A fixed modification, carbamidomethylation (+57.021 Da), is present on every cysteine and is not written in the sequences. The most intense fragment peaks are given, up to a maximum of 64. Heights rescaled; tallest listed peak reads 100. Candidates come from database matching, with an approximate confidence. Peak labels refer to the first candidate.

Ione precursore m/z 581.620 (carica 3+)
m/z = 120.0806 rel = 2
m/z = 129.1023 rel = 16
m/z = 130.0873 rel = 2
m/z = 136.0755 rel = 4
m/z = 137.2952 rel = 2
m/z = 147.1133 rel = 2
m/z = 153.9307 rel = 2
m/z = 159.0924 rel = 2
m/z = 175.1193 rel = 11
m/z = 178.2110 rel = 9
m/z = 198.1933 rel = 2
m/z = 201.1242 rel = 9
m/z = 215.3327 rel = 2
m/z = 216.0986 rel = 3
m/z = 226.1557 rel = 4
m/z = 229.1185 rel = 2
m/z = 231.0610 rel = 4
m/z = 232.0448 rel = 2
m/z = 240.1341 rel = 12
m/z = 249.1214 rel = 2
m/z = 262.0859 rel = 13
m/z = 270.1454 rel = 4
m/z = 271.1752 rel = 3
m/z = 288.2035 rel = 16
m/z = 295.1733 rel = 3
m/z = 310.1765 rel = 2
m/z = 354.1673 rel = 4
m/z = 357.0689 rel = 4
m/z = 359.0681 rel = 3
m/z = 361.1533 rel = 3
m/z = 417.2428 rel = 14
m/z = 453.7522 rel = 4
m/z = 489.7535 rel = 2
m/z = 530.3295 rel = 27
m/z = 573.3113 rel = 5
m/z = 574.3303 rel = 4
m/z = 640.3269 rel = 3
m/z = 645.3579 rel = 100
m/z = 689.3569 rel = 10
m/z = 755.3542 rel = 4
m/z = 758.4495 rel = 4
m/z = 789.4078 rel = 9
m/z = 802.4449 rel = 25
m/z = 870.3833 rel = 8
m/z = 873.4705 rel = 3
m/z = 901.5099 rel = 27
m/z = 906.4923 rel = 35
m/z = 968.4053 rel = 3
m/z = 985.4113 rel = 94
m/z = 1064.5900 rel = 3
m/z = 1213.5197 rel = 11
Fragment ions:
175.1193	y1+ +R
288.2035	y2+ +L
417.2428	y3+ +E
530.3295	y4+ +L
645.3579	y5+ +D
758.4495	y6+ +I
873.4705	y7+ +D
226.1557	b2+ +KP
640.3269	b6+
755.3542	b7+ +D
870.3833	b8+ +D
985.4113	b9+ +D
1213.5197	b11+ +ID
271.1752	y2-NH3+
295.1733	b3-H2O+
201.1242	internal DI-CO
229.1185	internal DI
231.0610	internal DD
Candidate: KPSPTEDDDIDLELR
Confidence: almost certain
Alternatives: none
Modifications: none
Calculated mass: 1741.8370 Da
Bonds covered: 10 of 14
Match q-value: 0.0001
Residues whose order the peaks leave open: K1-P2, S3-E6

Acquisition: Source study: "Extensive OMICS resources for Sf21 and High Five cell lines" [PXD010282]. The study covers Spodoptera frugiperda and Trichoplusia ni. Experimental condition: strain: High Five; material: cells; extract: tryptic peptides, high pH reversed-phase prefractionated; method: MaxQuant Andromeda peak list, HCD FTMS. For digestion, trypsin was used. Fragments with a clear isotope pattern were recalculated as singly charged ions.